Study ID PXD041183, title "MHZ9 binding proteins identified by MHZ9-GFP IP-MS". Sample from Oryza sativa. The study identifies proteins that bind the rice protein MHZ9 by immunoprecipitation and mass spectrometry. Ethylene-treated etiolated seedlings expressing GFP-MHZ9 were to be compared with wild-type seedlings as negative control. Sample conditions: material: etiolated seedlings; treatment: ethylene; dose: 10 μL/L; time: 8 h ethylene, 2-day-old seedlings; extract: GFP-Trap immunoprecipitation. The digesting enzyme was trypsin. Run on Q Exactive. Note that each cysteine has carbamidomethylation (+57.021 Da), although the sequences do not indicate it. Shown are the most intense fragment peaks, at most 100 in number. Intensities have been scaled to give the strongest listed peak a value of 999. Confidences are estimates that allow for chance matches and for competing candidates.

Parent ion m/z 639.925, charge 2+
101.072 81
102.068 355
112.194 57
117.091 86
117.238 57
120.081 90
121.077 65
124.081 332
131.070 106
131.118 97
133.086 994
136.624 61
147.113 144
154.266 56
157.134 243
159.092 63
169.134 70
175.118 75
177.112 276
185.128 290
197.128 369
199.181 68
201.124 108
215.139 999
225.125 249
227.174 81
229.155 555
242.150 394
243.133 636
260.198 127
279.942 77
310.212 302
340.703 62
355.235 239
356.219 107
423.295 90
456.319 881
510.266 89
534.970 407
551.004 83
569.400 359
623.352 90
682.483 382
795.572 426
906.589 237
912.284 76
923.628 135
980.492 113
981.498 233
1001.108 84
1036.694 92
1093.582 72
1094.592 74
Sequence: ELLQLLLPVLK - confident
Calculated mass: 1277.8323 Da
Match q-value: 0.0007
Organism: Oryza sativa
Order taken from the database: E1-L2, P8-V9
Ions assigned:
101.072: Imm-Q
147.113: y1
169.134: int PV-CO
197.128: int PV
199.181: int LL-CO
215.139: a2
225.125: b2-H2O
227.174: int LL
242.150: int LQ
243.133: b2
260.198: y2
310.212: int LPV
355.235: int LLQ
356.219: b3
423.295: int LLPV
456.319: y4
569.400: y5
682.483: y6
795.572: y7
906.589: y8-NH3
923.628: y8
1036.694: y9